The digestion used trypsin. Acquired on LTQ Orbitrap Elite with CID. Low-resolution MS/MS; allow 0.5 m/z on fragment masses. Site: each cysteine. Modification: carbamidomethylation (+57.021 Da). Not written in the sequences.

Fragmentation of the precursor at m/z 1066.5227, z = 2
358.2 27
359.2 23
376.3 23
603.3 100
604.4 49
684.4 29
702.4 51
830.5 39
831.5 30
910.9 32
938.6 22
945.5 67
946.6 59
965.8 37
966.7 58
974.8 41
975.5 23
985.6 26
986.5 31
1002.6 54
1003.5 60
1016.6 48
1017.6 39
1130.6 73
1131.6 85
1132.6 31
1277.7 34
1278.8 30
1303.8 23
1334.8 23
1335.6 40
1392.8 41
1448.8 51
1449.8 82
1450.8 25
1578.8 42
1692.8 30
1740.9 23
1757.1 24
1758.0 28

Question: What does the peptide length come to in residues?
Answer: Peptide length = 20 residues.

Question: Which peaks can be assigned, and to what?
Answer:
- 376.3: y3
- 603.3: y5
- 702.4: y6
- 830.5: y7
- 945.5: y8
- 1016.6: y9
- 1130.6: y10
- 1277.7: y11
- 1334.8: y12
- 1448.8: y14
- 910.9: y17++
- 974.8: y18++
- 1002.6: b10
- 358.2: y3-H2O
- 985.6: b10-NH3
- 684.4: b6 or y6-H2O
- 604.4: y5 isotope
- 1017.6: y9 isotope
- 1278.8: y11 isotope

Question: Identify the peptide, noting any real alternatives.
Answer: ALQQNEGGGFNADQVNIQTK
Reliability: confident

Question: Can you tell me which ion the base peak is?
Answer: m/z 603.3 represents y5, namely the last 5 residues (NIQTK), charge 1+.

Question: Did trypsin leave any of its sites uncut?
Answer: No missed sites.

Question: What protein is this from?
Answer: Alginate export domain-containing protein (MXAN_0219, Q1DFS2, Myxococcus xanthus), residues 202 to 221.

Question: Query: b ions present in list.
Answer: b10.